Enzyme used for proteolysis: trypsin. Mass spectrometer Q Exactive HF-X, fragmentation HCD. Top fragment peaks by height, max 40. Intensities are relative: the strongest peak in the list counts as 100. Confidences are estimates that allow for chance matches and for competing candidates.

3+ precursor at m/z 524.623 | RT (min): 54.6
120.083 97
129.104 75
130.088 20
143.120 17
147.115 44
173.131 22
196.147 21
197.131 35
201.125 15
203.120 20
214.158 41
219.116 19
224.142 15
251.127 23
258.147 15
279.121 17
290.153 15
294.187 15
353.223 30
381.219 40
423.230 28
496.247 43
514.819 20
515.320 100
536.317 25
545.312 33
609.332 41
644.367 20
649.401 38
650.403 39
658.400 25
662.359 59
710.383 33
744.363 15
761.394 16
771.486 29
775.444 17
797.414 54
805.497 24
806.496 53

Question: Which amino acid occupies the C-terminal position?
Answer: Lysine (K)

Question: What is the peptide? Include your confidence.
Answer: KFSLEGLSTIDSFK
ID confidence: 0.99

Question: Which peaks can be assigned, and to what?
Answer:
ion	m/z
Imm-F	120.083
y1-18	129.104
y1-17	130.088
y1	147.115
GLS internal	258.147
y2	294.187
y3	381.219
b8-17^2	423.230
y4	496.247
y5	609.332
b6	662.359
y6	710.383
b7	775.444
y7	797.414

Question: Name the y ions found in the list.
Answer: y1, y2, y3, y4, y5, y6 and y7.

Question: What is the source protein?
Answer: Glutamine--fructose-6-phosphate aminotransferase [isomerizing] (glmS, A0A5F0MH84, Carnobacterium divergens), residues 134 to 147.